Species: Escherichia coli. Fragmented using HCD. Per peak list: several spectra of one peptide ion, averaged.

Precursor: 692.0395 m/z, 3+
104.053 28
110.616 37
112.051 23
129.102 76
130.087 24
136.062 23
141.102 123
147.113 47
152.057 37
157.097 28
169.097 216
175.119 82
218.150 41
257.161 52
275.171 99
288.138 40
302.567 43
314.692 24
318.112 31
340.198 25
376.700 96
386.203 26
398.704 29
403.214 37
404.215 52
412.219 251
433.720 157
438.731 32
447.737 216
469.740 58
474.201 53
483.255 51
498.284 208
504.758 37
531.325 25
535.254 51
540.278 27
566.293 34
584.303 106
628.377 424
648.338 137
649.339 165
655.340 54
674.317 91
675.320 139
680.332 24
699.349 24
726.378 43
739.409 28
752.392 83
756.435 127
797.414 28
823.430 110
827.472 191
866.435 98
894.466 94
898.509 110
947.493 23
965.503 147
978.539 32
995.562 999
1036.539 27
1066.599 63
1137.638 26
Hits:
1. (carb)-APAKESAPAAAAPAAQPTLAAR (65%)
2. APAK(carb)ESAPAAAAPAAQPTLAAR (30%)
Assigned peaks under the best match: {"175.119": "y(1)", "531.325": "y(5)", "628.377": "y(6)", "314.692": "y(6)++", "756.435": "y(7)", "827.472": "y(8)", "898.509": "y(9)", "995.562": "y(10)", "498.284": "y(10)++", "1066.599": "y(11)", "1137.638": "y(12)", "540.278": "b(5)", "866.435": "b(9)", "433.720": "b(9)++", "504.758": "b(11)++", "257.161": "y(5)-H2O++", "739.409": "y(7)-NH3", "978.539": "y(10)-NH3", "823.430": "y(18)-H2O++", "680.332": "b(7)-H2O", "141.102": "internal-PA-CO", "169.097": "internal-PA", "566.293": "internal-PAAQPT", "584.303": "internal-PAKESA"}